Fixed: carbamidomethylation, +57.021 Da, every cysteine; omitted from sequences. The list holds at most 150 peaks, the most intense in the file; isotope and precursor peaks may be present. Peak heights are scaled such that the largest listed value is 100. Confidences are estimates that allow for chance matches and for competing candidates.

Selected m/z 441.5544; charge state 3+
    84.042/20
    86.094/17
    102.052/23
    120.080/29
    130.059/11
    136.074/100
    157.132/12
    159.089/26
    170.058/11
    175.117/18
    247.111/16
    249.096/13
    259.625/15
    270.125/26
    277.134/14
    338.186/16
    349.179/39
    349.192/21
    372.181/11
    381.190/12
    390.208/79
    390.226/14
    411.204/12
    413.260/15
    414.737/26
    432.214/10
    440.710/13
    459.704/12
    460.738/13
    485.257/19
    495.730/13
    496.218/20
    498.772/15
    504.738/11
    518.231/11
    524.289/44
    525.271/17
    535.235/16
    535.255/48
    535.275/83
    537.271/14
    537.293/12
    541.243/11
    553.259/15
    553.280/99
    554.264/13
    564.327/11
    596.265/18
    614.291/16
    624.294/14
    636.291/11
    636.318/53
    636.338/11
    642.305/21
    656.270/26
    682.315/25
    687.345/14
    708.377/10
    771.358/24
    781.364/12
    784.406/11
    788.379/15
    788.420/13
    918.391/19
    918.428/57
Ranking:
1) LPANQYTWSSR	95%
Chemical formula: C59H87N17O18 | Precursor mass error: -0.1 ppm | Intensity explained: 32% | Backbone bonds with an ion: 5 of 10 | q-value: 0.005 | Protein match: Tripeptidyl-peptidase 2 (TPP2, P29144)
Fragment matches:
  175.117 y1
  349.179 y3
  535.255 y4
  636.318 y5
  524.289 b5
  687.345 b6
  788.379 b7
  518.231 y4-NH3
  259.625 y4-NH3²⁺
  781.364 y6-H2O
  596.265 y10-H2O²⁺
  771.358 b7-NH3
  84.042 immonium Q-NH3
  86.094 immonium L/I
  136.074 immonium Y
  159.089 immonium W

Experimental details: Sample source (organism): Homo sapiens. The sample: strain: 414C2 induced pluripotent stem cell line; material: cells. The enzyme used for digestion was trypsin. These spectra were measured on TripleTOF 5600.